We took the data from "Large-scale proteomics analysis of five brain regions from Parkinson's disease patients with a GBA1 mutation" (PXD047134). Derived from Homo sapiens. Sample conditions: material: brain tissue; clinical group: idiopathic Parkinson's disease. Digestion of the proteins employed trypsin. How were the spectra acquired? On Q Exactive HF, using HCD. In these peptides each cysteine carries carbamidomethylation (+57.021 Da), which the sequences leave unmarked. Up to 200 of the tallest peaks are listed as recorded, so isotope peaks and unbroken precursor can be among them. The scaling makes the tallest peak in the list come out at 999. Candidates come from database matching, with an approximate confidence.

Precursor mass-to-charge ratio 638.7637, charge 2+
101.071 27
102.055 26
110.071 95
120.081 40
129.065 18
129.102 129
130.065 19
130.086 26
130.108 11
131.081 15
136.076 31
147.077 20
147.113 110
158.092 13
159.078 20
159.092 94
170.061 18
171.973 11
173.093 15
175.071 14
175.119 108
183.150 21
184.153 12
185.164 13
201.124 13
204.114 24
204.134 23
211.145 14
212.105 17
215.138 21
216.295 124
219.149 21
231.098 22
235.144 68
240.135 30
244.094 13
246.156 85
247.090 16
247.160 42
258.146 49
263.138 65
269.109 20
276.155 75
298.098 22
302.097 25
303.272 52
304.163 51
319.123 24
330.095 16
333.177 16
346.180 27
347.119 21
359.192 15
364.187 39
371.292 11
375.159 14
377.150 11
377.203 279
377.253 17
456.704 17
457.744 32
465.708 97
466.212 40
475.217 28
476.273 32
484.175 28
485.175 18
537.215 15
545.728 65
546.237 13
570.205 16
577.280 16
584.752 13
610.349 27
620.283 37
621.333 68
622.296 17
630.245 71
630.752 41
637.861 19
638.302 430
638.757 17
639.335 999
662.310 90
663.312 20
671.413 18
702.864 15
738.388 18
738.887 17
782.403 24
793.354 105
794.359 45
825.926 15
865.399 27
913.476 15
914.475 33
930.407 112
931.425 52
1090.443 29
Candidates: {"WCHMTQEER": 0.99}
Precursor error: +0.3 ppm
Backbone bonds with an ion: 6 of 8
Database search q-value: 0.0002
Protein: Uncharacterized protein KIAA0513 (KIAA0513, O60268)
Residues: 340-348
Taxon: Homo sapiens
Precursor neutral mass: 1275.513 Da
Fragment annotation: y1 = 175.12, y2 = 304.16, y5 = 662.31, y6 = 793.35, y7 = 930.41, y7(2+) = 465.71, y8 = 1090.44, y8(2+) = 545.73, b2 = 347.12, b3 = 484.18, y1-NH3 = 158.09, y7-H2O(2+) = 456.70, y8-NH3(2+) = 537.22, a2 = 319.12, precursor-NH3(2+) = 630.25, immonium Q = 101.07, immonium E = 102.06, immonium H = 110.07, immonium W = 159.09, y7(2+) 13C = 466.21, b3 13C = 485.18, precursor-NH3(2+) 13C = 630.75, y5 13C = 663.31, y6 13C = 794.36